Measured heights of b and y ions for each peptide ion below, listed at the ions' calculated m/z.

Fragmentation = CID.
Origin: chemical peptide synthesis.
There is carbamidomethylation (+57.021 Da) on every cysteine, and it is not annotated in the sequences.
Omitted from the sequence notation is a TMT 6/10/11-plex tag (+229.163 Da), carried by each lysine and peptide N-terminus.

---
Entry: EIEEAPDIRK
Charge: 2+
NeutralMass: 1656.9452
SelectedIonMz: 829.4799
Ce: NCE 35
x: [359.213, 376.276, 464.793, 472.297, 529.314, 532.377, 601.339, 641.846, 645.461, 650.377, 730.382, 801.419, 857.541, 928.578, 1013.499, 1057.620, 1126.583, 1186.663, 1282.684, 1299.747]
rel: [60, 90, 20, 40, 20, 20, 100, 10, 1000, 80, 160, 190, 60, 110, 830, 50, 20, 40, 40, 60]
assignment: ["b_1", "y_1", "y_6++", "b_2", "y_7++", "y_2", "b_3", "b_9++", "y_3", "y_9++", "b_4", "b_5", "y_5", "y_6", "b_7", "y_7", "b_8", "y_8", "b_9", "y_9"]

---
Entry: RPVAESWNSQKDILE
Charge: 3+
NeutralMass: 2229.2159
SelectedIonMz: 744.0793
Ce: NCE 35
x: [391.740, 435.256, 528.295, 582.393, 585.317, 628.833, 653.430, 692.862, 782.472, 846.513, 869.504, 871.491, 929.005, 974.572, 985.547, 1042.089, 1055.583, 1061.604, 1169.626, 1175.647]
rel: [267, 67, 200, 133, 800, 200, 67, 400, 133, 267, 133, 333, 1000, 133, 666, 267, 133, 267, 67, 133]
assignment: ["b_5++", "b_6++", "b_7++", "b_3", "b_8++", "b_9++", "b_4", "b_10++", "b_5", "y_5", "b_6", "b_11++", "b_12++", "y_6", "b_13++", "b_14++", "b_7", "y_7", "b_8", "y_8"]

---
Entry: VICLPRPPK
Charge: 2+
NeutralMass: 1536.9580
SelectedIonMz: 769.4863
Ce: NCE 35
x: [329.239, 376.276, 412.271, 442.323, 468.813, 473.328, 484.799, 533.326, 548.829, 570.381, 581.852, 602.353, 605.371, 715.437, 726.482, 812.490, 823.535, 936.619, 968.591, 1065.644, 1096.650, 1162.697, 1209.734]
rel: [620, 430, 30, 450, 50, 100, 100, 10, 70, 750, 20, 560, 210, 1000, 150, 40, 980, 310, 590, 40, 660, 40, 990]
assignment: ["b_1", "y_1", "y_5++", "b_2", "y_6++", "y_2", "b_6++", "b_7++", "y_7++", "y_3", "b_8++", "b_3", "y_8++", "b_4", "y_4", "b_5", "y_5", "y_6", "b_6", "b_7", "y_7", "b_8", "y_8"]

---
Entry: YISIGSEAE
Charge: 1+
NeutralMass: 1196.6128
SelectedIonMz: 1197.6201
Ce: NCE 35
x: [393.234, 492.194, 506.318, 593.350, 706.434, 763.455, 805.394, 850.487, 979.530, 1050.567]
rel: [150, 60, 350, 410, 470, 410, 60, 210, 1000, 830]
assignment: ["b_1", "y_5", "b_2", "b_3", "b_4", "b_5", "y_8", "b_6", "b_7", "b_8"]

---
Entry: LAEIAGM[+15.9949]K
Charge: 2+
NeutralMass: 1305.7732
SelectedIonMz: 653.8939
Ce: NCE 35
x: [343.254, 376.276, 414.291, 523.311, 543.334, 580.333, 656.418, 727.455, 764.454, 784.477, 893.496, 931.512, 964.534]
rel: [300, 180, 230, 40, 1000, 340, 130, 480, 280, 150, 170, 80, 340]
assignment: ["b_1", "y_1", "b_2", "y_2", "b_3", "y_3", "b_4", "b_5", "y_5", "b_6", "y_6", "b_7", "y_7"]

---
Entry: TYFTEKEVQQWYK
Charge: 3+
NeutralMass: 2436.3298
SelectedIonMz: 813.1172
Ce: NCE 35
x: [331.218, 376.276, 494.281, 539.339, 540.806, 605.327, 614.853, 641.350, 679.374, 725.418, 728.908, 742.397, 783.956, 792.937, 848.477, 853.477, 856.967, 871.440, 899.001, 950.006, 972.535, 981.536, 1031.538, 1054.067, 1080.604, 1209.646, 1228.698, 1357.740, 1456.809]
rel: [43, 340, 85, 489, 43, 43, 255, 149, 1000, 553, 660, 128, 638, 809, 149, 298, 809, 213, 234, 468, 234, 340, 319, 511, 192, 64, 21, 43, 43]
assignment: ["b_1", "y_1", "b_2", "y_2", "y_6++", "y_7++", "b_6++", "b_3", "b_7++", "y_3", "b_8++", "b_4", "y_8++", "b_9++", "y_9++", "y_4", "b_10++", "b_5", "y_10++", "b_11++", "y_11++", "y_5", "b_12++", "y_12++", "y_6", "y_7", "b_6", "b_7", "b_8"]

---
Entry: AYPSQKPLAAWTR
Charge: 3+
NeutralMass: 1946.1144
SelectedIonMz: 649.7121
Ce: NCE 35
x: [276.167, 301.207, 359.206, 462.246, 464.271, 533.283, 561.323, 567.340, 586.361, 604.320, 615.866, 672.408, 693.906, 707.927, 717.404, 742.433, 743.445, 776.414, 814.457, 823.964, 836.485, 887.009, 1133.672, 1171.715, 1299.773, 1483.858]
rel: [10, 210, 20, 40, 320, 50, 10, 500, 100, 120, 40, 190, 120, 390, 40, 1000, 730, 70, 570, 340, 230, 290, 10, 20, 10, 10]
assignment: ["y_2", "b_1", "y_6++", "y_3", "b_2", "y_4", "b_3", "b_6++", "y_8++", "y_5", "b_7++", "b_8++", "y_10++", "b_9++", "y_6", "y_11++", "b_10++", "b_5", "y_7", "y_12++", "b_11++", "b_12++", "b_6", "y_8", "y_9", "y_11"]

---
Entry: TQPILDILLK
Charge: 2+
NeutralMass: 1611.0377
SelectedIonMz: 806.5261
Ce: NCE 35
x: [331.218, 376.276, 415.781, 459.276, 489.360, 528.865, 556.329, 577.392, 602.444, 641.421, 669.413, 715.528, 782.497, 830.555, 897.524, 943.639, 1010.608, 1056.723, 1123.692, 1153.776, 1236.776, 1281.834]
rel: [68, 523, 23, 148, 1000, 23, 193, 11, 148, 57, 68, 455, 68, 68, 295, 57, 114, 45, 398, 386, 307, 80]
assignment: ["b_1", "y_1", "y_5++", "b_2", "y_2", "y_7++", "b_3", "y_8++", "y_3", "y_9++", "b_4", "y_4", "b_5", "y_5", "b_6", "y_6", "b_7", "y_7", "b_8", "y_8", "b_9", "y_9"]

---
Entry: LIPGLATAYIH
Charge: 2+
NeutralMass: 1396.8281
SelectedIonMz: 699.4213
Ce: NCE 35
x: [269.161, 343.254, 423.229, 432.224, 456.338, 471.756, 503.261, 528.298, 553.391, 604.309, 610.413, 675.346, 723.497, 788.430, 794.534, 845.452, 895.581, 942.504, 966.619, 1055.588, 1129.682, 1242.766]
rel: [197, 213, 33, 115, 508, 16, 66, 33, 49, 115, 115, 115, 164, 66, 148, 16, 98, 328, 377, 82, 606, 1000]
assignment: ["y_2", "b_1", "y_8++", "y_3", "b_2", "y_9++", "y_4", "y_10++", "b_3", "y_5", "b_4", "y_6", "b_5", "y_7", "b_6", "y_8", "b_7", "y_9", "b_8", "y_10", "b_9", "b_10"]

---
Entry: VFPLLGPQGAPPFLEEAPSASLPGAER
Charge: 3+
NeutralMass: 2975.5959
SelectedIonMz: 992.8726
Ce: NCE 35
x: [476.307, 492.759, 529.273, 642.357, 686.444, 713.862, 729.389, 799.528, 800.426, 856.549, 884.449, 887.458, 919.968, 948.479, 953.602, 984.511, 1055.548, 1061.034, 1081.661, 1089.545, 1138.682, 1184.591, 1209.719, 1313.633, 1426.717, 1550.893, 1663.977, 1767.891, 1922.062, 1993.100]
rel: [30, 20, 320, 70, 60, 110, 130, 150, 80, 100, 1000, 20, 30, 50, 10, 160, 80, 30, 60, 60, 30, 30, 910, 40, 30, 20, 20, 80, 10, 40]
assignment: ["b_2", "y_10++", "y_5", "y_6", "b_4", "y_14++", "y_7", "b_5", "y_8", "b_6", "y_17++", "y_9", "y_18++", "y_19++", "b_7", "y_10", "y_11", "y_21++", "b_8", "y_22++", "b_9", "y_12", "b_10", "y_13", "y_14", "b_13", "b_14", "y_17", "b_16", "b_17"]

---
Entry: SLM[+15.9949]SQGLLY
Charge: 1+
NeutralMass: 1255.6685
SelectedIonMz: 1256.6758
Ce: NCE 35
x: [430.286, 577.322, 664.354, 792.412, 849.434, 962.518, 1075.602]
rel: [40, 50, 30, 110, 120, 590, 1000]
assignment: ["b_2", "b_3", "b_4", "b_5", "b_6", "b_7", "b_8"]